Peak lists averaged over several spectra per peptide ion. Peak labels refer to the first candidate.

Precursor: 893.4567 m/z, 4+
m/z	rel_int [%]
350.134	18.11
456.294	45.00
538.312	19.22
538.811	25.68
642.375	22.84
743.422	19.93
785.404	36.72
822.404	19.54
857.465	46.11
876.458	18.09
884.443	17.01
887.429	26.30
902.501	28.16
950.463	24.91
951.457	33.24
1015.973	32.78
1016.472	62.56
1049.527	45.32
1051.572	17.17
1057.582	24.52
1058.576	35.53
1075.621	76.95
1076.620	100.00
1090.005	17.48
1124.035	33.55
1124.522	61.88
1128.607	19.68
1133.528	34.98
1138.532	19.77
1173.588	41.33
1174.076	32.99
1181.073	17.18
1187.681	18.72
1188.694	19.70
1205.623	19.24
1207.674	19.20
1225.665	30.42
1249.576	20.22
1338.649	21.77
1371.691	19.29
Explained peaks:
456.294  y4
642.375  y5
743.422  y6
857.465  y7
1049.527  b18-H2O++
1057.582  y9
1173.588  b20++
1174.076  b20++ iso1
1225.665  y11
1371.691  b12-NH3
Putative IDs:
#1 YGKPETIDDLKQHIC(+57.02)LGFTEPASLNTWPIAR (weak, 60%)

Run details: Sample: Escherichia coli. The technique used to fragment the peptides was HCD.